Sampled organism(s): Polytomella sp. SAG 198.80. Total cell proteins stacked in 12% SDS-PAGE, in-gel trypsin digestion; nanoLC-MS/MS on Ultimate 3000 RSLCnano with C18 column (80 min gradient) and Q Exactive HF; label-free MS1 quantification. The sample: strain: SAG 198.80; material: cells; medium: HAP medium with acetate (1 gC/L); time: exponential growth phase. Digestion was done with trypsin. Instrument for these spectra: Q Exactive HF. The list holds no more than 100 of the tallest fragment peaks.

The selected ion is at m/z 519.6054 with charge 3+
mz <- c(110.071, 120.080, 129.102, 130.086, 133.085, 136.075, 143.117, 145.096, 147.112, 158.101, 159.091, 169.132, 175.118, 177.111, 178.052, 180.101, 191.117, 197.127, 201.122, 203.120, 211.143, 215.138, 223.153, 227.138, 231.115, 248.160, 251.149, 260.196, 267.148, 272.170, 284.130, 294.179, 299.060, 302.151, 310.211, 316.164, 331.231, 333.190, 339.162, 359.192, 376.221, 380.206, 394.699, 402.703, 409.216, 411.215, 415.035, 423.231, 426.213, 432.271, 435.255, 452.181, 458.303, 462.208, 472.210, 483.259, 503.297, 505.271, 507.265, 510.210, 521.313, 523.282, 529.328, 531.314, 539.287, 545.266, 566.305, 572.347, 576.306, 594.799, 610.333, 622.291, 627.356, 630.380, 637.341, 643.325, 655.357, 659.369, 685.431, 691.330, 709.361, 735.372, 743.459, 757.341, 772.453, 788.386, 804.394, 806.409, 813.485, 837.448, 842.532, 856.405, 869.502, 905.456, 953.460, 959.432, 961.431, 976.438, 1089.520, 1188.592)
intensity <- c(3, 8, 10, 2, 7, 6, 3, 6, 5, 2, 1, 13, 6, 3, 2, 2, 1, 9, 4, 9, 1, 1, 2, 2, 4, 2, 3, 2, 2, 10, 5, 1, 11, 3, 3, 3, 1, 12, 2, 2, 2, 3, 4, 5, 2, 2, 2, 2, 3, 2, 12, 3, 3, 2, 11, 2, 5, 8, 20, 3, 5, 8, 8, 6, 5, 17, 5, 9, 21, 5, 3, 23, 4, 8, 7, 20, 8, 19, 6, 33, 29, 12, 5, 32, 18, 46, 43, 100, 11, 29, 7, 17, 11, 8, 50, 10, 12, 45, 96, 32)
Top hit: TAVPVLGDAREDWK
Probability correct: 98%
Mass error: -3.3 ppm
Intensity explained: 29%
Bond coverage: 7 of 13
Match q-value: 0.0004
From protein: 4Fe-4S Mo/W bis-MGD-type domain-containing protein (PPAR00522_LOCUS2517, A0A7S0YAQ0)
Location: 337-350
Order not shown by the fragments: T1-V3, G7-D8, A9-D12
Peak annotations:
y1 147.112
y2 333.190
y6 804.394
y6++ 402.703
y8 976.438
y9 1089.520
y9++ 545.266
y10 1188.592
y10++ 594.799
y11++ 643.325
y1-H2O 129.102
y1-NH3 130.086
y2-NH3 316.164
a2 145.096
int(PVL) 310.211
int(DARE) 472.210
Imm-W 159.091
Probable co-eluting peptide: GIPLQEALAK, 2+, precursor 520.31. Ions: y3 331.231, y5 531.314, y6 659.369, y7 772.453, y8 869.502